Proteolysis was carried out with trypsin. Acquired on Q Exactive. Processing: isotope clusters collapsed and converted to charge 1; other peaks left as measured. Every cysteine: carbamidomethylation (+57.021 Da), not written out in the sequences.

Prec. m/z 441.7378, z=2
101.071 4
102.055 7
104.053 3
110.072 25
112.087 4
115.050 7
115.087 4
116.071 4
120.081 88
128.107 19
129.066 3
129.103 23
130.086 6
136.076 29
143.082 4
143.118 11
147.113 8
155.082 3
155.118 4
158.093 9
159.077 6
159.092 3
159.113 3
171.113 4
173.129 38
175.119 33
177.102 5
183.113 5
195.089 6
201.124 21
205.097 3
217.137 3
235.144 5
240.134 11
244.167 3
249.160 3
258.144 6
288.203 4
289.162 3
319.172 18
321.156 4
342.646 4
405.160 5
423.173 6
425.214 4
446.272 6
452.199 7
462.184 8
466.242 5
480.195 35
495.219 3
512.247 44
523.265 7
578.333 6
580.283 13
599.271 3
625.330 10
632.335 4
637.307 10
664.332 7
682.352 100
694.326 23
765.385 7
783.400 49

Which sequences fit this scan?
VTGISSYR
Est. probability: 0.99

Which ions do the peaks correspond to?
112.087	imm R-17
136.076	imm Y
143.118	int(GI-28)
158.093	y1-17
159.077	int(TG)
171.113	int(GI)
173.129	a2
175.119	y1
183.113	b2-18
201.124	b2
240.134	b3-18
258.144	b3
321.156	y2-17
425.214	y3
495.219	y4-17
512.247	y4
625.330	y5
682.352	y6
765.385	y7-18
783.400	y7

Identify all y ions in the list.
y1, y3, y4, y5, y6 and y7.